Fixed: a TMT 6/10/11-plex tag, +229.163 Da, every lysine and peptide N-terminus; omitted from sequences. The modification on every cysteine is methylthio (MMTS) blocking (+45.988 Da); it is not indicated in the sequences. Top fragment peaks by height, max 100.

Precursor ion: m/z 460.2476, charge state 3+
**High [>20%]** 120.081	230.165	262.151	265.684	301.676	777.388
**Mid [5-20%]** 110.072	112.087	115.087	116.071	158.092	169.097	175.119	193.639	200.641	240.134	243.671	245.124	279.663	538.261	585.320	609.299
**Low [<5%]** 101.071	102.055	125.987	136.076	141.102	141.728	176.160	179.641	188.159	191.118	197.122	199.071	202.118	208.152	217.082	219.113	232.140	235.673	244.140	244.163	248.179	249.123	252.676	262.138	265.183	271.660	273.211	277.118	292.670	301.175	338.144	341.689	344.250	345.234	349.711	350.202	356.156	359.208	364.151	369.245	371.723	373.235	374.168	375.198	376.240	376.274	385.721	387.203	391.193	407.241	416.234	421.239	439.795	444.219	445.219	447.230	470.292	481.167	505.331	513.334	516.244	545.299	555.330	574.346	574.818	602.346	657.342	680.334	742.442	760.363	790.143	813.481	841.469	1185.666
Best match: RTDPAAFESR
Posterior probability: 0.99
Modified residues: only the fixed ones
Calculated mass: 1377.7204 Da
Error: +0.4 ppm
Share of listed intensity explained: 60%
Bond coverage: 9 of 9
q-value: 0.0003
Precursor neutral mass: 1377.721 Da
Identified fragments: y1 (175.119) | y2 (262.151) | y3 (391.193) | y4 (538.261) | y5 (609.299) | y6 (680.334) | y7 (777.388) | b1(2+) (193.639) | b2(2+) (244.163) | b3 (602.346) | b3(2+) (301.676) | b4(2+) (350.202) | b5(2+) (385.721) | b6 (841.469) | b6(2+) (421.239) | y1-17 (158.092) | y2-18 (244.140) | y2-17 (245.124) | y3-17 (374.168) | y7-17 (760.363) | b2-17 (470.292) | b3-17 (585.320) | b3-18(2+) (292.670) | b4-17(2+) (341.689) | a3 (574.346) | a6 (813.481) | internal-PA-28 (141.102) | internal-PA (169.097) | internal-AF-28 (191.118) | internal-TD-18 (199.071) | internal-TD (217.082) | internal-AF (219.113) | internal-PAA (240.134) | internal-FE-28 (249.123) | internal-FE (277.118) | internal-FES (364.151) | internal-PAAF (387.203) | internal-PAAFE (516.244) | imm(E) (102.055) | imm(R-17) (112.087) | imm(F) (120.081)

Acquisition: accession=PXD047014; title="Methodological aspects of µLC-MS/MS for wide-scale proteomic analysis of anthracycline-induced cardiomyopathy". The biological source of the sample is Oryctolagus cuniculus. The study tests whether microflow LC-MS/MS can replace nanoflow LC-MS/MS for deep TMT-based proteomics, applied to rabbit left ventricular myocardium from severe daunorubicin-induced cardiomyopathy. Three daunorubicin-treated and three saline control rabbits were TMT-labelled, pooled, and analysed after 1D or 2D (high-pH fractionation) separation. Sample details: strain: New Zealand White; material: left ventricular myocardium; tmt channels: daunorubicin-treated and saline control, 3 animals each. The proteins had been digested by trypsin. Measured on Q Exactive (HCD).